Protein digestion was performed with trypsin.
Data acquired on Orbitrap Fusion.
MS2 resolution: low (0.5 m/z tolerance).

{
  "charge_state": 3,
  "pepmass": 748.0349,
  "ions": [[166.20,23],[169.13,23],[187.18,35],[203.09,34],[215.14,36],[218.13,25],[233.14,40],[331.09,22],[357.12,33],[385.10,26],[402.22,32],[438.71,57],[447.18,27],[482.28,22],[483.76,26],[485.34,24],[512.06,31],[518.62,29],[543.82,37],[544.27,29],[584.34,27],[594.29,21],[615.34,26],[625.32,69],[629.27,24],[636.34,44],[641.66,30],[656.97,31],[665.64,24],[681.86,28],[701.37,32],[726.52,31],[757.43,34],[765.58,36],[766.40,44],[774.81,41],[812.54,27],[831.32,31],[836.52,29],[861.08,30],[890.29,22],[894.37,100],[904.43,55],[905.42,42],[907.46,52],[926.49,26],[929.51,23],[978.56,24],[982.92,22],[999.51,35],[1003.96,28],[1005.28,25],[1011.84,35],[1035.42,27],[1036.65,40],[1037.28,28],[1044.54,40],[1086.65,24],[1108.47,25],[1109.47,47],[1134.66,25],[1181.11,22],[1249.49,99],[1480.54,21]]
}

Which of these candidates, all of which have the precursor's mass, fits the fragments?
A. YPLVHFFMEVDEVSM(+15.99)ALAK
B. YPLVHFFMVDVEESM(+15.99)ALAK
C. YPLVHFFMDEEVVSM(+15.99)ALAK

Best fit: B

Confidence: very high
Peak identities: y2 218.13; y3 331.09; y3++ 166.20; y4 402.22; y6 636.34; y8 894.37; y10 1108.47; b6 757.43; b7 904.43; b8 1035.42; b9 1134.66; b10 1249.49; b10++ 625.32; b17-H2O++ 1003.96; a2 233.14; y17-NH3++ or y17-H2O++ 982.92